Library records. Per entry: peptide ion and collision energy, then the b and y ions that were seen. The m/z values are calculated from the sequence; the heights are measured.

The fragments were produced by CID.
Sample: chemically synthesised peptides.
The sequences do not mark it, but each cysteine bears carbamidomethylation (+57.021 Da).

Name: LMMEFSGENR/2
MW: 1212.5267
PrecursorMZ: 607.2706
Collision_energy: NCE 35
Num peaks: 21
175.119 1 y1
245.132 23 b2
281.633 1 y5++
289.162 7 y2
355.167 1 y6++
376.172 6 b3
418.204 5 y3
475.226 31 y4
485.208 32 y8++
505.215 22 b4
550.729 11 y9++
562.258 50 y5
652.283 16 b5
709.326 62 y6
739.315 10 b6
796.337 3 b7
838.369 41 y7
925.379 6 b8
969.409 100 y8
1039.422 2 b9
1100.450 3 y9

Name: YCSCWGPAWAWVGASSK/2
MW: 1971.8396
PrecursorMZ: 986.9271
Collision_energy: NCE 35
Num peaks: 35
321.177 6 y3
324.101 6 b2
392.214 4 y4
403.214 1 y8++
411.133 3 b3
449.235 34 y5
496.253 1 y9++
548.304 25 y6
571.164 6 b4
580.298 1 y11++
608.809 1 y12++
701.849 2 y13++
734.383 45 y7
757.243 14 b5
781.864 2 y14++
805.420 57 y8
814.265 12 b6
825.380 14 y15++
911.317 2 b7
991.500 2 y9
1062.537 3 y10
1159.589 63 y11
1168.434 24 b9
1216.611 100 y12
1239.471 22 b10
1402.690 26 y13
1425.550 16 b11
1524.619 21 b12
1562.721 7 y14
1581.640 2 b13
1649.753 15 y15
1652.677 6 b14
1739.709 2 b15
1809.784 1 y16
1826.741 1 b16

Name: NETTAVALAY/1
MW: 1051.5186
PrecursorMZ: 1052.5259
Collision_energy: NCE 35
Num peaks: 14
345.140 1 b3
366.202 1 y3
437.239 1 y4
446.188 1 b4
517.225 1 b5
536.308 2 y5
607.345 1 y6
616.294 7 b6
687.331 10 b7
708.393 1 y7
800.415 39 b8
809.440 4 y8
871.452 100 b9
938.483 1 y9

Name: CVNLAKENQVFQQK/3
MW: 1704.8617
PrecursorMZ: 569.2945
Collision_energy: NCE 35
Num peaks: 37
202.119 1 y3++
260.106 11 b2
275.171 2 y2
275.653 2 y4++
325.187 1 y5++
374.149 5 b3
389.216 1 y6++
403.230 3 y3
408.208 1 b7++
446.238 1 y7++
465.229 13 b8++
487.233 7 b4
510.759 2 y8++
529.258 12 b9++
550.298 32 y4
558.270 17 b5
574.807 1 y9++
578.793 2 b10++
610.325 23 y10++
649.367 14 y5
652.327 1 b11++
666.867 13 y11++
686.365 1 b6
716.356 7 b12++
723.889 100 y12++
773.423 4 y13++
777.425 3 y6
780.385 3 b13++
815.408 1 b7
891.468 1 y7
929.451 1 b8
1020.511 1 y8
1057.510 1 b9
1148.606 1 y9
1156.578 1 b10
1431.705 1 b12
1446.770 1 y12

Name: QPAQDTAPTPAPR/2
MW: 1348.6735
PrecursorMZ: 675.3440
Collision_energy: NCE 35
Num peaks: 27
226.119 1 b2
272.172 13 y2
297.156 3 b3
319.685 1 y6++
343.209 1 y3
355.203 1 y7++
425.214 1 b4
440.262 36 y4
463.241 1 y9++
527.270 2 y10++
540.241 1 b5
541.309 4 y5
562.788 3 y11++
611.315 2 y12++
638.362 100 y6
641.289 1 b6
709.399 22 y7
712.326 2 b7
810.447 18 y8
910.427 1 b9
925.474 14 y9
1007.479 1 b10
1053.532 2 y10
1078.516 1 b11
1124.569 4 y11
1175.569 1 b12
1221.622 1 y12

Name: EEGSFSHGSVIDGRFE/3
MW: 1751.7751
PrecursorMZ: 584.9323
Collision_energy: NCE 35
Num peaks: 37
226.119 1 y3++
259.092 1 b2
295.129 1 y2
312.143 6 y5++
316.114 1 b3
368.685 46 y6++
387.656 1 b7++
416.167 1 b8++
418.219 4 y7++
451.230 2 y3
461.735 2 y8++
490.246 1 y9++
508.251 14 y4
509.217 10 b10++
550.214 1 b5
558.775 7 y10++
565.759 7 b11++
602.291 17 y11++
623.273 100 b12++
623.278 100 y5
637.246 1 b6
651.784 1 b13++
675.826 14 y12++
719.341 3 y13++
729.834 2 b14++
736.362 41 y6
747.852 23 y14++
774.305 1 b7
803.368 4 b15++
812.374 3 y15++
831.327 1 b8
835.431 2 y7
918.359 1 b9
922.463 1 y8
979.484 1 y9
1017.427 3 b10
1130.511 1 b11

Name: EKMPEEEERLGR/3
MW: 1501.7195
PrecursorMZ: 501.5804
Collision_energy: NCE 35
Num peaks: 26
175.119 1 y1
195.096 1 b3++
232.140 1 y2
251.166 1 y4++
258.145 2 b2
308.144 1 b5++
315.688 16 y5++
345.224 1 y3
380.209 4 y6++
389.185 6 b3
437.187 1 b7++
444.730 6 y7++
486.238 1 b4
501.326 1 y4
509.252 2 y8++
557.778 100 y9++
579.758 1 b9++
615.281 1 b5
623.298 65 y10++
630.368 1 y5
636.300 1 b10++
687.346 1 y11++
744.323 1 b6
759.411 1 y6
873.366 1 b7
1002.408 1 b8

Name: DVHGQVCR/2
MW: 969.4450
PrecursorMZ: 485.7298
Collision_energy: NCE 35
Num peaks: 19
175.119 5 y1
215.103 3 b2
269.124 1 b5++
281.642 1 y4++
310.153 1 y5++
335.150 4 y2
352.162 19 b3
378.682 100 y6++
398.674 8 b7++
409.183 10 b4
428.216 32 y7++
434.218 14 y3
537.242 7 b5
562.277 7 y4
619.298 48 y5
636.310 1 b6
756.357 5 y6
796.341 4 b7
855.425 1 y7

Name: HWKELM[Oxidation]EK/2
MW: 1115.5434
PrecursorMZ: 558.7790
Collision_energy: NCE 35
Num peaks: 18
268.641 1 y4++
276.155 7 y2
291.145 1 b4++
324.146 72 b2
333.162 1 y5++
397.210 3 y6++
421.205 6 b6++
423.191 9 y3
452.240 5 b3
490.250 39 y7++
536.275 75 y4
581.283 5 b4
665.317 32 y5
694.367 9 b5
793.412 100 y6
841.403 8 b6
970.445 15 b7
979.492 32 y7

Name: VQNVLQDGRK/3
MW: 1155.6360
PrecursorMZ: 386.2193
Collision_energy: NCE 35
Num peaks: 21
147.113 1 y1
152.111 1 y2++
180.621 1 y3++
228.134 11 b2
238.135 1 y4++
302.164 1 y5++
303.214 1 y2
342.177 1 b3
358.706 4 y6++
360.235 2 y3
408.240 3 y7++
441.246 3 b4
465.262 100 y8++
475.262 3 y4
505.773 1 b9++
554.330 1 b5
603.321 2 y5
682.388 1 b6
716.405 2 y6
797.415 1 b7
815.473 1 y7

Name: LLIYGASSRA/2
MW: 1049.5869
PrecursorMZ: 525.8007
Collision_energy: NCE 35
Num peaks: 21
227.175 43 b2
246.132 3 y5++
246.156 3 y2
333.188 10 y3
340.259 27 b3
356.175 1 y7++
412.717 26 y8++
420.220 20 y4
469.259 2 y9++
481.277 100 b9++
491.257 15 y5
503.323 25 b4
548.279 61 y6
560.344 7 b5
631.381 13 b6
711.342 84 y7
718.413 7 b7
805.445 3 b8
824.426 63 y8
937.510 2 y9
961.547 1 b9